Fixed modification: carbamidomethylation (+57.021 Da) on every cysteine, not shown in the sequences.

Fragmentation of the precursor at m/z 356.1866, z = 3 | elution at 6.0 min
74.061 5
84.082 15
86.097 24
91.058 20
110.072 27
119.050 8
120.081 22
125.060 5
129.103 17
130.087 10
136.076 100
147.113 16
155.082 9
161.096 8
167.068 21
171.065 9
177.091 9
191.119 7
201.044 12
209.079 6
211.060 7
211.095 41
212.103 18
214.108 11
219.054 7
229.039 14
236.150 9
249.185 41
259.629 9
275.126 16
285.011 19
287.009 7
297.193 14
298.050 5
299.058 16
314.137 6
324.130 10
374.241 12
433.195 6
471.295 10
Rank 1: HHTGYPGGLK
How sure: 99%
Modifications: none; Calculated monoisotopic mass: 1065.5356 Da; Backbone bonds with an ion: 5 of 9; Organism: Nitrospira moscoviensis; Observed mass: 1065.538 Da; Order not fixed by the main ion series: T3-G4, G7-L9
Ions assigned: 147.113 = y1, 74.061 = y1^2+, 374.241 = y4, 471.295 = y5, 236.150 = y5^2+, 275.126 = b2, 433.195 = b4, 129.103 = y1-H2O, 130.087 = y1-NH3, 212.103 = int PGG, 84.082 = imm K-NH3, 86.097 = imm L/I, 110.072 = imm H, 136.076 = imm Y

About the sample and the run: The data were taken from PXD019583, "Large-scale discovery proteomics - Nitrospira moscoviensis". Biological source: Nitrospira moscoviensis. Enzymatic digestion was performed using trypsin. MS used: Q Exactive.